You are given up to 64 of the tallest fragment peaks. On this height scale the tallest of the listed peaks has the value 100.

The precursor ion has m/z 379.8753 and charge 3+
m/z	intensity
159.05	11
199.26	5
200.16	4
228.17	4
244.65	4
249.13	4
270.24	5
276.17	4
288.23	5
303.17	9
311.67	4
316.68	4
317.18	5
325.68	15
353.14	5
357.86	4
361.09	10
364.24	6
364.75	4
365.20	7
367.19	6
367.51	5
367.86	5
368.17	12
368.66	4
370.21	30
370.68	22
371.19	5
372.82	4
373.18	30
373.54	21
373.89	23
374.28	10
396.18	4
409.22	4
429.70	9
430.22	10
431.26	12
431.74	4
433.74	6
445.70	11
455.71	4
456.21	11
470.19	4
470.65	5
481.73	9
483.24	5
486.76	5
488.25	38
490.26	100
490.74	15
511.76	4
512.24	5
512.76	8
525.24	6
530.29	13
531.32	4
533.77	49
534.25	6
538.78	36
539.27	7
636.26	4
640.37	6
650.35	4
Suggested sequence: ASLHIQGGAQR (confident)
Formula: C47H80N18O15; Monoisotopic mass: 1136.6051 Da; Precursor mass error: -0.9 ppm; Backbone bonds with an ion: 7 of 10; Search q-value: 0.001; Order not shown by the fragments: I5-Q6, G8-A9, Q10-R11
Identified fragments:
159.05	11	b2+
199.26	5	?
200.16	4	?
228.17	4	?
244.65	4	y5++
249.13	4	?
270.24	5	?
276.17	4	?
288.23	5	?
303.17	9	y2+
311.67	4	?
316.68	4	?
317.18	5	?
325.68	15	b6++
353.14	5	?
357.86	4	?
361.09	10	?
364.24	6	?
364.75	4	?
365.20	7	y7++
367.19	6	?
367.51	5	?
367.86	5	?
368.17	12	?
368.66	4	?
370.21	30	?
370.68	22	?
371.19	5	?
372.82	4	?
373.18	30	?
373.54	21	?
373.89	23	?
374.28	10	?
396.18	4	?
409.22	4	b4+
429.70	9	?
430.22	10	?
431.26	12	y4+
431.74	4	?
433.74	6	y8++
445.70	11	?
455.71	4	?
456.21	11	?
470.19	4	?
470.65	5	?
481.73	9	?
483.24	5	?
486.76	5	?
488.25	38	y5+
490.26	100	y9++
490.74	15	?
511.76	4	?
512.24	5	?
512.76	8	?
525.24	6	?
530.29	13	?
531.32	4	?
533.77	49	y10++
534.25	6	?
538.78	36	?
539.27	7	?
636.26	4	?
640.37	6	?
650.35	4	b6+

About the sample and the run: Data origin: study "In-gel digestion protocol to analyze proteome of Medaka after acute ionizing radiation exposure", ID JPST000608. Digestion enzyme: trypsin. Fragments were measured at unit resolution, so match them within 0.5 m/z.